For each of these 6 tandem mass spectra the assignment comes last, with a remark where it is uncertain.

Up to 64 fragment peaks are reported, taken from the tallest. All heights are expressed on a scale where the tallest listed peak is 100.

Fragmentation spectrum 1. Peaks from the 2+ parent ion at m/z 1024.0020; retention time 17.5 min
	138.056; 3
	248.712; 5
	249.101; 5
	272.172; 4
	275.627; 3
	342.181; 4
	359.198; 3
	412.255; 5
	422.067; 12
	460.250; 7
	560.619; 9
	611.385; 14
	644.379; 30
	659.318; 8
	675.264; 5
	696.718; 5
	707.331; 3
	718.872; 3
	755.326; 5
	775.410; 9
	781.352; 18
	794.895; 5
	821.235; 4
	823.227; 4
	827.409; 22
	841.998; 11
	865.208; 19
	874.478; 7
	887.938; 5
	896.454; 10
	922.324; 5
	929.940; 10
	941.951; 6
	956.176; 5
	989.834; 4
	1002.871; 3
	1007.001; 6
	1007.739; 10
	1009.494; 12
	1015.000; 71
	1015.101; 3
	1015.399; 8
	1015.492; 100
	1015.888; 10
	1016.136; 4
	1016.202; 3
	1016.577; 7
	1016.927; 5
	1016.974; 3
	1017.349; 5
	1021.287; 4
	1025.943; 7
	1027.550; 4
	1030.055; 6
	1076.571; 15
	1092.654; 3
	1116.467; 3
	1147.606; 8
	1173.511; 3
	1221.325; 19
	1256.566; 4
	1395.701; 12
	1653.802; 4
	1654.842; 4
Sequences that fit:
  QQHGPSHQAAMVMALTSPR, probability 99%
Modifications: none
Formula: C85H139N29O26S2
Monoisotopic mass: 2045.9887 Da
Explained intensity: 49%
Annotated peaks:
	138.056; 3 <n/a>
	248.712; 5 <n/a>
	249.101; 5 <n/a>
	272.172; 4 <y2+>
	275.627; 3 <n/a>
	342.181; 4 <y3-NH3+>
	359.198; 3 <y3+>
	412.255; 5 <n/a>
	422.067; 12 <n/a>
	460.250; 7 <y4+>
	560.619; 9 <n/a>
	611.385; 14 <n/a>
	644.379; 30 <y6+>
	659.318; 8 <n/a>
	675.264; 5 <n/a>
	696.718; 5 <n/a>
	707.331; 3 <n/a>
	718.872; 3 <n/a>
	755.326; 5 <b7-NH3+>
	775.410; 9 <y7+>
	781.352; 18 <n/a>
	794.895; 5 <n/a>
	821.235; 4 <n/a>
	823.227; 4 <n/a>
	827.409; 22 <y16++>
	841.998; 11 <n/a>
	865.208; 19 <n/a>
	874.478; 7 <y8+>
	887.938; 5 <n/a>
	896.454; 10 <n/a>
	922.324; 5 <n/a>
	929.940; 10 <n/a>
	941.951; 6 <n/a>
	956.176; 5 <n/a>
	989.834; 4 <n/a>
	1002.871; 3 <n/a>
	1007.001; 6 <n/a>
	1007.739; 10 <n/a>
	1009.494; 12 <n/a>
	1015.000; 71 <prec-H2O++>
	1015.101; 3 <n/a>
	1015.399; 8 <n/a>
	1015.492; 100 <prec-NH3++>
	1015.888; 10 <n/a>
	1016.136; 4 <n/a>
	1016.202; 3 <n/a>
	1016.577; 7 <n/a>
	1016.927; 5 <n/a>
	1016.974; 3 <n/a>
	1017.349; 5 <n/a>
	1021.287; 4 <n/a>
	1025.943; 7 <n/a>
	1027.550; 4 <n/a>
	1030.055; 6 <n/a>
	1076.571; 15 <y10+>
	1092.654; 3 <n/a>
	1116.467; 3 <n/a>
	1147.606; 8 <y11+>
	1173.511; 3 <b11+>
	1221.325; 19 <n/a>
	1256.566; 4 <n/a>
	1395.701; 12 <y13-NH3+>
	1653.802; 4 <y16+>
	1654.842; 4 <n/a>

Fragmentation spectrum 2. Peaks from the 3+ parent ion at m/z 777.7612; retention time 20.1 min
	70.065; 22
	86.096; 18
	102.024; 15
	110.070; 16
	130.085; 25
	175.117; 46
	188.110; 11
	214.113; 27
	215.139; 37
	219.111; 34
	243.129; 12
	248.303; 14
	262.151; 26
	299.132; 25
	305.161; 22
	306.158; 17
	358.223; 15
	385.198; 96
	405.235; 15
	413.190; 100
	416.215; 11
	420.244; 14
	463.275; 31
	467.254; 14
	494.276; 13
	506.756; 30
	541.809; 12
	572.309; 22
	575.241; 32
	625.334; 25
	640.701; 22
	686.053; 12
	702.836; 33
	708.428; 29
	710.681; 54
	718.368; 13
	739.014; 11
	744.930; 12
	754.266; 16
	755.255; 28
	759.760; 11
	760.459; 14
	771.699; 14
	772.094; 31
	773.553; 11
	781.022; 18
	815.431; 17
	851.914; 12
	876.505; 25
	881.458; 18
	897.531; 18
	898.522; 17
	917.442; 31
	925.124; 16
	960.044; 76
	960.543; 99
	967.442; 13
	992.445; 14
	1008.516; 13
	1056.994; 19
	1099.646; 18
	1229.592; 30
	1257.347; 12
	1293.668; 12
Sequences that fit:
  FAGHPAAQVKLEWPKVPSNVR, probability 90%
Modifications: none
Formula: C108H167N31O27
Monoisotopic mass: 2330.2648 Da
Explained intensity: 39%
Annotated peaks:
	70.065; 22 <imm. P>
	86.096; 18 <imm. L/I>
	102.024; 15 <n/a>
	110.070; 16 <imm. H>
	130.085; 25 <n/a>
	175.117; 46 <y1+>
	188.110; 11 <n/a>
	214.113; 27 <n/a>
	215.139; 37 <n/a>
	219.111; 34 <b2+>
	243.129; 12 <n/a>
	248.303; 14 <n/a>
	262.151; 26 <n/a>
	299.132; 25 <internal-PSN>
	305.161; 22 <n/a>
	306.158; 17 <n/a>
	358.223; 15 <n/a>
	385.198; 96 <a4+>
	405.235; 15 <n/a>
	413.190; 100 <b4+>
	416.215; 11 <n/a>
	420.244; 14 <n/a>
	463.275; 31 <n/a>
	467.254; 14 <internal-PAAQV>
	494.276; 13 <n/a>
	506.756; 30 <n/a>
	541.809; 12 <y9++>
	572.309; 22 <y5+>
	575.241; 32 <n/a>
	625.334; 25 <b12++>
	640.701; 22 <n/a>
	686.053; 12 <n/a>
	702.836; 33 <n/a>
	708.428; 29 <n/a>
	710.681; 54 <n/a>
	718.368; 13 <b13++>
	739.014; 11 <n/a>
	744.930; 12 <n/a>
	754.266; 16 <n/a>
	755.255; 28 <n/a>
	759.760; 11 <n/a>
	760.459; 14 <n/a>
	771.699; 14 <n/a>
	772.094; 31 <n/a>
	773.553; 11 <n/a>
	781.022; 18 <n/a>
	815.431; 17 <n/a>
	851.914; 12 <n/a>
	876.505; 25 <n/a>
	881.458; 18 <n/a>
	897.531; 18 <n/a>
	898.522; 17 <n/a>
	917.442; 31 <n/a>
	925.124; 16 <n/a>
	960.044; 76 <y17++>
	960.543; 99 <y17++ iso1>
	967.442; 13 <n/a>
	992.445; 14 <n/a>
	1008.516; 13 <n/a>
	1056.994; 19 <n/a>
	1099.646; 18 <n/a>
	1229.592; 30 <n/a>
	1257.347; 12 <n/a>
	1293.668; 12 <n/a>

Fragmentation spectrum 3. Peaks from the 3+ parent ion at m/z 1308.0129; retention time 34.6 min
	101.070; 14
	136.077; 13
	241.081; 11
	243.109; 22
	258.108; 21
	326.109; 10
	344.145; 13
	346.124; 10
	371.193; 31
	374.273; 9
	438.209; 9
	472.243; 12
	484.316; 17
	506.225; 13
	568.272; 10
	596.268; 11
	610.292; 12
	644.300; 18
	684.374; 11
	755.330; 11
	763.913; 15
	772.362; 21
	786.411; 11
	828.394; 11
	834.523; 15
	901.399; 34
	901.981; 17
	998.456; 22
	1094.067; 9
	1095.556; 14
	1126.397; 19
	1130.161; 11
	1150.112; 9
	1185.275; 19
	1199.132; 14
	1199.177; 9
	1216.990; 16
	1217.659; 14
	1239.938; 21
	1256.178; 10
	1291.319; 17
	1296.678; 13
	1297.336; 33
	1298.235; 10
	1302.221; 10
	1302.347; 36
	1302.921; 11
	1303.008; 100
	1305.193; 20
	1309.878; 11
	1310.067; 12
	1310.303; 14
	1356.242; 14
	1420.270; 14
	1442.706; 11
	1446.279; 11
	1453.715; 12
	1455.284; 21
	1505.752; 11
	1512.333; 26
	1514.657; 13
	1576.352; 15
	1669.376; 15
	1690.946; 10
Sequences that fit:
  [Gln->pyro-Glu]-QELTNW[Oxidation]EIAQTVLVALHSSSPTQEVMEEATLIVKK, probability 50%
  [Gln->pyro-Glu]-QELTNWEIAQTVLVALHSSSPTQEVM[Oxidation]EEATLIVKK, probability 10%
Localization is not certain.
Annotated peaks for the first candidate:
	101.070; 14 <imm. Q>
	136.077; 13 <n/a>
	241.081; 11 <b2+>
	243.109; 22 <n/a>
	258.108; 21 <n/a>
	326.109; 10 <n/a>
	344.145; 13 <n/a>
	346.124; 10 <n/a>
	371.193; 31 <n/a>
	374.273; 9 <y3+>
	438.209; 9 <n/a>
	472.243; 12 <n/a>
	484.316; 17 <n/a>
	506.225; 13 <n/a>
	568.272; 10 <n/a>
	596.268; 11 <n/a>
	610.292; 12 <n/a>
	644.300; 18 <n/a>
	684.374; 11 <n/a>
	755.330; 11 <n/a>
	763.913; 15 <n/a>
	772.362; 21 <n/a>
	786.411; 11 <n/a>
	828.394; 11 <n/a>
	834.523; 15 <n/a>
	901.399; 34 <n/a>
	901.981; 17 <y16++>
	998.456; 22 <n/a>
	1094.067; 9 <n/a>
	1095.556; 14 <b20-NH3++>
	1126.397; 19 <n/a>
	1130.161; 11 <n/a>
	1150.112; 9 <n/a>
	1185.275; 19 <n/a>
	1199.132; 14 <y22++>
	1199.177; 9 <n/a>
	1216.990; 16 <n/a>
	1217.659; 14 <n/a>
	1239.938; 21 <n/a>
	1256.178; 10 <n/a>
	1291.319; 17 <n/a>
	1296.678; 13 <y24-NH3++>
	1297.336; 33 <n/a>
	1298.235; 10 <n/a>
	1302.221; 10 <n/a>
	1302.347; 36 <prec-NH3+++>
	1302.921; 11 <n/a>
	1303.008; 100 <n/a>
	1305.193; 20 <y24++>
	1309.878; 11 <n/a>
	1310.067; 12 <n/a>
	1310.303; 14 <n/a>
	1356.242; 14 <n/a>
	1420.270; 14 <n/a>
	1442.706; 11 <n/a>
	1446.279; 11 <y27-H2O++>
	1453.715; 12 <n/a>
	1455.284; 21 <y27++>
	1505.752; 11 <n/a>
	1512.333; 26 <n/a>
	1514.657; 13 <n/a>
	1576.352; 15 <y29++>
	1669.376; 15 <n/a>
	1690.946; 10 <n/a>

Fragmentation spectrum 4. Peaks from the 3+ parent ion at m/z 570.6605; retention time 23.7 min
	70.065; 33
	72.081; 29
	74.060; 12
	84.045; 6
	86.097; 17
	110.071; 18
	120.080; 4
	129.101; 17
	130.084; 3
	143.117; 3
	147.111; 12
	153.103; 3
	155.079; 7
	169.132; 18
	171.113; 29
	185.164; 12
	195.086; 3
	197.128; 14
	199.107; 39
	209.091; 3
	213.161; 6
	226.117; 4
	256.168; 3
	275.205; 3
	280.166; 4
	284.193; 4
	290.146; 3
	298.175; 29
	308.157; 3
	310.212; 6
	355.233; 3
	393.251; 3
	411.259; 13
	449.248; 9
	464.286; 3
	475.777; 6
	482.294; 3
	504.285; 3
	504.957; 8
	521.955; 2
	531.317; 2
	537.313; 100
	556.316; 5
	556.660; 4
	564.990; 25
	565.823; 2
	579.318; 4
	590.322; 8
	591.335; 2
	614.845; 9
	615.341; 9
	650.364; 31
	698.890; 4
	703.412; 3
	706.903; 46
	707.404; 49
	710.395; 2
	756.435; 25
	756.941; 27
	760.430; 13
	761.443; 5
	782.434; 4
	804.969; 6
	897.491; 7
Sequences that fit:
  TPVLAAFLHGISNNKK, probability 99%
Modifications: none
Formula: C78H128N22O21
Monoisotopic mass: 1708.9624 Da
Explained intensity: 78%
Annotated peaks:
	70.065; 33 <imm. P>
	72.081; 29 <imm. V>
	74.060; 12 <y1++>
	84.045; 6 <n/a>
	86.097; 17 <imm. L/I>
	110.071; 18 <imm. H>
	120.080; 4 <imm. F>
	129.101; 17 <y1-H2O+>
	130.084; 3 <y1-NH3+>
	143.117; 3 <n/a>
	147.111; 12 <y1+>
	153.103; 3 <n/a>
	155.079; 7 <n/a>
	169.132; 18 <internal-PV-CO>
	171.113; 29 <a2+>
	185.164; 12 <internal-VL-CO>
	195.086; 3 <internal-HG>
	197.128; 14 <internal-PV>
	199.107; 39 <b2+>
	209.091; 3 <n/a>
	213.161; 6 <internal-VL>
	226.117; 4 <n/a>
	256.168; 3 <n/a>
	275.205; 3 <y2+>
	280.166; 4 <b3-H2O+>
	284.193; 4 <n/a>
	290.146; 3 <n/a>
	298.175; 29 <b3+>
	308.157; 3 <n/a>
	310.212; 6 <internal-PVL>
	355.233; 3 <internal-VLAA>
	393.251; 3 <b4-H2O+>
	411.259; 13 <b4+>
	449.248; 9 <y8++>
	464.286; 3 <b5-H2O+>
	475.777; 6 <b9++>
	482.294; 3 <b5+>
	504.285; 3 <b10++>
	504.957; 8 <n/a>
	521.955; 2 <n/a>
	531.317; 2 <n/a>
	537.313; 100 <n/a>
	556.316; 5 <n/a>
	556.660; 4 <n/a>
	564.990; 25 <prec-NH3+++>
	565.823; 2 <n/a>
	579.318; 4 <y10++>
	590.322; 8 <y5+>
	591.335; 2 <n/a>
	614.845; 9 <y11++>
	615.341; 9 <y11++ iso1>
	650.364; 31 <y12++>
	698.890; 4 <n/a>
	703.412; 3 <y6+>
	706.903; 46 <y13++>
	707.404; 49 <y13++ iso1>
	710.395; 2 <n/a>
	756.435; 25 <y14++>
	756.941; 27 <y14++ iso1>
	760.430; 13 <y7+>
	761.443; 5 <n/a>
	782.434; 4 <b15++>
	804.969; 6 <y15++>
	897.491; 7 <y8+>

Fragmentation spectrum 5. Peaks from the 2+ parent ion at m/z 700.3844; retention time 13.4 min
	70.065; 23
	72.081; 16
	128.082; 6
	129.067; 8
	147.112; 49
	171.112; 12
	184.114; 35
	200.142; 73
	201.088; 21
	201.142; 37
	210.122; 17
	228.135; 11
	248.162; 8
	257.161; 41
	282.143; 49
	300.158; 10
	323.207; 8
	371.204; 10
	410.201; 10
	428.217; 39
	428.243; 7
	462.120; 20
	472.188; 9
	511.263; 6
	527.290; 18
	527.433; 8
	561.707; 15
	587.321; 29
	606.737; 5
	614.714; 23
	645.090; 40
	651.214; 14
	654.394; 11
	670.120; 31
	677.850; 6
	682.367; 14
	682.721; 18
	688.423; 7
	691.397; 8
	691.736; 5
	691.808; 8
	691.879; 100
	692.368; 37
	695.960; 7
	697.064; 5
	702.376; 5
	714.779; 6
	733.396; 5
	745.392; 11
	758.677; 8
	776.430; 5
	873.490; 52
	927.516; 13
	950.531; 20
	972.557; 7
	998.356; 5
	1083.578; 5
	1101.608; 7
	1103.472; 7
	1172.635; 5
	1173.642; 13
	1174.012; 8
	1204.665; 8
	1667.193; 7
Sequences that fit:
  QVAEVPPKEFQK, probability 99%
Modifications: none
Formula: C64H102N16O19
Monoisotopic mass: 1398.7507 Da
Explained intensity: 50%
Annotated peaks:
	70.065; 23 <imm. P>
	72.081; 16 <imm. V>
	128.082; 6 <n/a>
	129.067; 8 <n/a>
	147.112; 49 <y1+>
	171.112; 12 <n/a>
	184.114; 35 <n/a>
	200.142; 73 <a2+>
	201.088; 21 <internal-AE>
	201.142; 37 <n/a>
	210.122; 17 <b2-H2O+>
	228.135; 11 <b2+>
	248.162; 8 <n/a>
	257.161; 41 <y2-H2O+>
	282.143; 49 <b3-NH3+>
	300.158; 10 <internal-VAE>
	323.207; 8 <internal-PPK>
	371.204; 10 <n/a>
	410.201; 10 <b4-H2O+>
	428.217; 39 <b4+>
	428.243; 7 <y7-H2O++>
	462.120; 20 <n/a>
	472.188; 9 <n/a>
	511.263; 6 <n/a>
	527.290; 18 <b5+>
	527.433; 8 <n/a>
	561.707; 15 <n/a>
	587.321; 29 <n/a>
	606.737; 5 <n/a>
	614.714; 23 <n/a>
	645.090; 40 <n/a>
	651.214; 14 <n/a>
	654.394; 11 <n/a>
	670.120; 31 <n/a>
	677.850; 6 <n/a>
	682.367; 14 <n/a>
	682.721; 18 <n/a>
	688.423; 7 <n/a>
	691.397; 8 <n/a>
	691.736; 5 <n/a>
	691.808; 8 <n/a>
	691.879; 100 <prec-NH3++>
	692.368; 37 <n/a>
	695.960; 7 <n/a>
	697.064; 5 <n/a>
	702.376; 5 <n/a>
	714.779; 6 <n/a>
	733.396; 5 <n/a>
	745.392; 11 <n/a>
	758.677; 8 <n/a>
	776.430; 5 <y6+>
	873.490; 52 <y7+>
	927.516; 13 <n/a>
	950.531; 20 <n/a>
	972.557; 7 <y8+>
	998.356; 5 <n/a>
	1083.578; 5 <y9-H2O+>
	1101.608; 7 <y9+>
	1103.472; 7 <n/a>
	1172.635; 5 <y10+>
	1173.642; 13 <n/a>
	1174.012; 8 <n/a>
	1204.665; 8 <n/a>
	1667.193; 7 <n/a>

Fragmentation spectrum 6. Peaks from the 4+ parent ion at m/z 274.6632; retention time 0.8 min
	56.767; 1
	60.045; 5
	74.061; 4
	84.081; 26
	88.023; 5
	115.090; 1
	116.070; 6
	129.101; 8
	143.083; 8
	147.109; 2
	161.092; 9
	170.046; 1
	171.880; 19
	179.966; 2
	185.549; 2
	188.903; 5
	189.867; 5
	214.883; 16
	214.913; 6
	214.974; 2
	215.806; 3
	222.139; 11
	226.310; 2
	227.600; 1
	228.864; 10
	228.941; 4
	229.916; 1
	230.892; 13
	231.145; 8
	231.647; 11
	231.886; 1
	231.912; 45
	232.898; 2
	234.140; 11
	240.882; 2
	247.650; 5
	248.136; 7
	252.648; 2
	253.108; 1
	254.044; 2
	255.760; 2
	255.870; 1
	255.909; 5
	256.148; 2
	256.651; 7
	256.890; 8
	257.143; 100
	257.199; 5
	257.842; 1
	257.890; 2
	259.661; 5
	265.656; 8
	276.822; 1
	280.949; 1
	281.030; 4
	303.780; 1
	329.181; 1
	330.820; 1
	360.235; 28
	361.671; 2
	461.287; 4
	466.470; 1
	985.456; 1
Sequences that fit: not identified

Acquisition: Digestion: trypsin. For these spectra the fragmentation method was CID.